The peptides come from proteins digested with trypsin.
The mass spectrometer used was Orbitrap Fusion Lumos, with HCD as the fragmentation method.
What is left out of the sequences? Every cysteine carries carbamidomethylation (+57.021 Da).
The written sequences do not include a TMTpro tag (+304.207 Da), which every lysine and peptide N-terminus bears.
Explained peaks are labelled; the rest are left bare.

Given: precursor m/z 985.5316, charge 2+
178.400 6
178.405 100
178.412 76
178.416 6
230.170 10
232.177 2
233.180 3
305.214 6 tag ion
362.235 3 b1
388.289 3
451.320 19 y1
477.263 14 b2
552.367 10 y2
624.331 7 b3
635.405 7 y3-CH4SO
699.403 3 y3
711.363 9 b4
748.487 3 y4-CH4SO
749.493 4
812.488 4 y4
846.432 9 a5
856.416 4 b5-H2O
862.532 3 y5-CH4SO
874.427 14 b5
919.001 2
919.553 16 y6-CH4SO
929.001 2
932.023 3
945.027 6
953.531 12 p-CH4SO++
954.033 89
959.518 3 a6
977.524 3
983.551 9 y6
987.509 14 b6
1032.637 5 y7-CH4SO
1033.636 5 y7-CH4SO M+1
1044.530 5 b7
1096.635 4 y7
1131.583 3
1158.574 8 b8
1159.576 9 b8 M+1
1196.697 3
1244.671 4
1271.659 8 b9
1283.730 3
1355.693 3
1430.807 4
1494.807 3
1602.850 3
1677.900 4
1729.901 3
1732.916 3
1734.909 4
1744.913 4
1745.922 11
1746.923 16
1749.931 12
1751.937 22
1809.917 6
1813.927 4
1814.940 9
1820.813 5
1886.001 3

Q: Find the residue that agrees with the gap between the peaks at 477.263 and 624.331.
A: The gap amounts to 147.068; the matching residue is phenylalanine (F) at residue mass 147.068.

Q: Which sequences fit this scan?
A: GDFSYIGNLM(+15.99)TK (high)

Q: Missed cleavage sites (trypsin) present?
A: Zero missed sites.

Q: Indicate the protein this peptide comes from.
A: Condensin complex subunit 3 (NCAPG, Q9BPX3), residues 387 to 398.

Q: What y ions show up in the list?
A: y1, y2, y3, y4, y6 and y7.

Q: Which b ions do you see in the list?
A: b1, b2, b3, b4, b5, b6, b7, b8 and b9.